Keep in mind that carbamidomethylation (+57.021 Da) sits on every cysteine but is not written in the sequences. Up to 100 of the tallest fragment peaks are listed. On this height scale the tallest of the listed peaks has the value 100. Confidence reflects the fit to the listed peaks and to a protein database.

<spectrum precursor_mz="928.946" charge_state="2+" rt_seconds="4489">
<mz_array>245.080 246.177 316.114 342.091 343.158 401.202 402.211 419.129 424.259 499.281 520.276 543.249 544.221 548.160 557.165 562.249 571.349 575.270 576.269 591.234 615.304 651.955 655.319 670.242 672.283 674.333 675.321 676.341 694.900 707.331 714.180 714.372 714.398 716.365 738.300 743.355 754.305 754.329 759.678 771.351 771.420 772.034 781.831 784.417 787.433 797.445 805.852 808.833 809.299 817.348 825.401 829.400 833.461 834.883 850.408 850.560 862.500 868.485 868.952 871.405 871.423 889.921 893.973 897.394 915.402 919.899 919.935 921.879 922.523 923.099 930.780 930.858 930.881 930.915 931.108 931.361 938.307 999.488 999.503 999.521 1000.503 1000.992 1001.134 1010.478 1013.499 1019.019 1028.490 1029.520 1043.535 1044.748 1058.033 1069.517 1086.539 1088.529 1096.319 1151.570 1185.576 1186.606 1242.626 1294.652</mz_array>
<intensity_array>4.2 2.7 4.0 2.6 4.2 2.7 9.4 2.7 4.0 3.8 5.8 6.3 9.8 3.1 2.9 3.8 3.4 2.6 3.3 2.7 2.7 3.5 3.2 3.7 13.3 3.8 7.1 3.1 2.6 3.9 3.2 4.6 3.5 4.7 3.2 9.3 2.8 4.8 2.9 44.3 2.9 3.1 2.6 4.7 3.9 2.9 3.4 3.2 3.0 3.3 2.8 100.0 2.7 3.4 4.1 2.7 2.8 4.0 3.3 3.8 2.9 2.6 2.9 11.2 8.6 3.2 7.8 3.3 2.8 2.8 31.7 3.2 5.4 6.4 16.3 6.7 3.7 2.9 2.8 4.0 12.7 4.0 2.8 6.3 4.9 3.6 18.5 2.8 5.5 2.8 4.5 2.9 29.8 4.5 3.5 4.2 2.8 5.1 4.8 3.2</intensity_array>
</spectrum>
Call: DEALDQVSGIPGCIFVH (0.99)
Modified residues: only the fixed ones | Formula: C81H125N21O27S | Calculated mass: 1855.8774 Da | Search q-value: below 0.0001 | Protein: MYG1 exonuclease (MYG1, Q9HB07) | Peptide ends: one end was not made by the enzyme
Identified fragments: 829.400: y7; 771.351: b7; 1086.539: y10; 1028.490: b10; 672.283: b6; 897.394: b9-H2O; 544.221: b5; 402.211: y3; 743.355: a7; 915.402: b9; 919.935: p-H2O++; 675.321: y5; 1010.478: b10-H2O; 754.329: b7-NH3; 343.158: internal DQV; 245.080: b2; 316.114: b3; 674.333: internal PGCIFV; 871.423: y16++; 999.503: y9

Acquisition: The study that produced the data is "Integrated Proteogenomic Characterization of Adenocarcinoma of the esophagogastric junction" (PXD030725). Sample source (organism): Homo sapiens. The sample: material: esophagogastric junction tissue. The digesting enzyme was trypsin. Mass spectrometer used: autoflex.